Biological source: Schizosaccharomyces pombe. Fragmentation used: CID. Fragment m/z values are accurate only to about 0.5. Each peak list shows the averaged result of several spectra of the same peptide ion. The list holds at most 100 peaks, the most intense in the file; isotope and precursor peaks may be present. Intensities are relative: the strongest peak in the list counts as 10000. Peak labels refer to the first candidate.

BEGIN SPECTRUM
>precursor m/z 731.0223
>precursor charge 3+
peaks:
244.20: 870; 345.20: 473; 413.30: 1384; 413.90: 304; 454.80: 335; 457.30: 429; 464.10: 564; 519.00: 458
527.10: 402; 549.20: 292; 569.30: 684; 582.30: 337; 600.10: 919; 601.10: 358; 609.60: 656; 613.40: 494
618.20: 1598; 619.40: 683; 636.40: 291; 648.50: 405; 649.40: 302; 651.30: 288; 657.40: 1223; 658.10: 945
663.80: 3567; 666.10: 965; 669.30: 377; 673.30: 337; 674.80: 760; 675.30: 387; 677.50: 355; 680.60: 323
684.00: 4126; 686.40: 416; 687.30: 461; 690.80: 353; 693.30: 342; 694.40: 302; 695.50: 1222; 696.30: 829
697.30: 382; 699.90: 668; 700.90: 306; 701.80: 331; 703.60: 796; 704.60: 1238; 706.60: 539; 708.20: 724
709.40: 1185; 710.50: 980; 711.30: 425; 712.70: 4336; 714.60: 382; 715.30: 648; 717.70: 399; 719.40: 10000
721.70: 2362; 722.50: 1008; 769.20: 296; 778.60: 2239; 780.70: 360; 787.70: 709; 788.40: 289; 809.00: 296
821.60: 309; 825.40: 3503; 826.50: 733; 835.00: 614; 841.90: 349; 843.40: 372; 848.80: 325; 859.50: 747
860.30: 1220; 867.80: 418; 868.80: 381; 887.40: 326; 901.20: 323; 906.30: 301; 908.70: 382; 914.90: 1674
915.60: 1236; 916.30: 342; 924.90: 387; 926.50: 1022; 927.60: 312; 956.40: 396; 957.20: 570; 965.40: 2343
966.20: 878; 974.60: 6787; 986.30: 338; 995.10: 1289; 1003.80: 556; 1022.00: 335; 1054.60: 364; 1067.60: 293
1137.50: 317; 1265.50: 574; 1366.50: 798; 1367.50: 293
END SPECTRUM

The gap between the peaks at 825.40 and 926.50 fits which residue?
Observed difference: 101.10. Matching residue: threonine (T). Residue mass: 101.05.

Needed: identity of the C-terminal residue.
Lysine (K).

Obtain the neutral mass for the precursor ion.
Applying (m/z − 1.00728) × 3 yields 2190.045 Da.

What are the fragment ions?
[(244.20, "y2"), (345.20, "b3"), (413.30, "y8++"), (457.30, "y4"), (613.40, "y6"), (618.20, "b5"), (657.40, "y12-H2O++"), (666.10, "y12++"), (684.00, "b11++"), (778.60, "y14-H2O++"), (825.40, "y8"), (826.50, "y8 isotope"), (860.30, "b7"), (914.90, "y16-H2O++"), (924.90, "b16++"), (926.50, "y9"), (927.60, "y9 isotope"), (956.40, "b8-H2O"), (965.40, "b17-H2O++"), (974.60, "b17++"), (995.10, "y17-H2O++"), (1054.60, "y10"), (1137.50, "b9"), (1265.50, "b10"), (1366.50, "b11"), (1367.50, "b11 isotope")]

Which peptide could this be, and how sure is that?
{"ALC(cam)C(cam)ILENYQTPDGVNVPK": "almost certain, 99%"}

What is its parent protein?
Serine--tRNA ligase, cytoplasmic (SPAC29A4.15, O14018), residues 403 to 421.

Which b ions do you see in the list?
b3, b5, b7, b9, b10, b11, b16 and b17.